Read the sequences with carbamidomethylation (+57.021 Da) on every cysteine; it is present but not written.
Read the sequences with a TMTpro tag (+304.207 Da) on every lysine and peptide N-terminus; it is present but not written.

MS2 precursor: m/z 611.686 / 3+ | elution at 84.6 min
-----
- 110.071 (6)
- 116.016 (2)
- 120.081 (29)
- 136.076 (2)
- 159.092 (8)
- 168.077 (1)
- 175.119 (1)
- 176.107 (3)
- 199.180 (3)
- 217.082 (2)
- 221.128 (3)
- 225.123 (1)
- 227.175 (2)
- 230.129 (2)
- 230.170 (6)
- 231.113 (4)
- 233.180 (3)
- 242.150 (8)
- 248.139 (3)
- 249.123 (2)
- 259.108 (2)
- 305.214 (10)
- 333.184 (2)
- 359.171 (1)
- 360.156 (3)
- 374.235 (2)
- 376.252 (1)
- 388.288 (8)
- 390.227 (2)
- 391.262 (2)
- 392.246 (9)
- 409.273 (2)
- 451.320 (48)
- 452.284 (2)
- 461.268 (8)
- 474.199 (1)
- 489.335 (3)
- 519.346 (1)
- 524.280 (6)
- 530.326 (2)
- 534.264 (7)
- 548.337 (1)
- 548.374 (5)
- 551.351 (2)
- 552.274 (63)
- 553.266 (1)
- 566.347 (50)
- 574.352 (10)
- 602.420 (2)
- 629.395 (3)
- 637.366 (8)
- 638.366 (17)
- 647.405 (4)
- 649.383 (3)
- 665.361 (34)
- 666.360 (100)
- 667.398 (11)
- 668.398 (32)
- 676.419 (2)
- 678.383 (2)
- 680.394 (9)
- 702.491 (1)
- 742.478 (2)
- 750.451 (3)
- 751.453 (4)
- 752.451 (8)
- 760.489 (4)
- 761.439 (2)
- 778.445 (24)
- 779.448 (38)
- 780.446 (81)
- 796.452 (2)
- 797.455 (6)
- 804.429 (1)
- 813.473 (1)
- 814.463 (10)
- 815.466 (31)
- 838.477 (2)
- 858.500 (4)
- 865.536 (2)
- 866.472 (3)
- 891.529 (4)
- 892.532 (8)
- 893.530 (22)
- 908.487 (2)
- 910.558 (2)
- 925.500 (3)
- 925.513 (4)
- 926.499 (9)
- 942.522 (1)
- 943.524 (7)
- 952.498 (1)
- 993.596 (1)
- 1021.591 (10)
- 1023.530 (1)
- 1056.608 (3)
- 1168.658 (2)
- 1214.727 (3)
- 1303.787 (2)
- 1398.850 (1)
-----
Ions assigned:
y(1)+ 451.320
y(2)+ 566.347
y(3)+ 667.398
y(4)+ 814.463
y(5)+ 942.522
b(1)+ 392.246
b(2)+ 552.274
b(3)+ 665.361
b(4)+ 778.445
b(5)+ 891.529
y(2)-H2O+ 548.337
y(3)-H2O+ 649.383
y(4)-H2O+ 796.452
y(5)-NH3+ 925.500
b(2)-H2O+ 534.264
a(2)+ 524.280
a(3)+ 637.366
a(4)+ 750.451
imm. F 120.081
whole tag 305.214
Suggested sequence: SCLLLQFTDK
P(correct): 0.99
Also possible: n/a
Formula: C70[13C]14H139N15[15N]4O23S | Calculated mass: 1832.0363 Da | Share of listed intensity explained: 37% | Bonds covered: 9 of 9 | Observed mass: 1832.036 Da | Stretches of unproven order: none

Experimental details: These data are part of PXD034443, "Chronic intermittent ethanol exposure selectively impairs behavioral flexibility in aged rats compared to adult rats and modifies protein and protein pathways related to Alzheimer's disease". The material is from Rattus norvegicus. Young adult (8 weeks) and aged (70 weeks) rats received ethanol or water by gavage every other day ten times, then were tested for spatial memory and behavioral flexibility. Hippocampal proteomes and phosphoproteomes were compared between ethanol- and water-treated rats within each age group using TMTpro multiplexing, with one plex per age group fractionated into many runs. Experimental condition: material: hippocampus; time: young adult (8 weeks old at start); tmt mix: ethanol gavage and water gavage rats; fraction: 16. The enzyme used for digestion was trypsin. The data come from Q Exactive HF.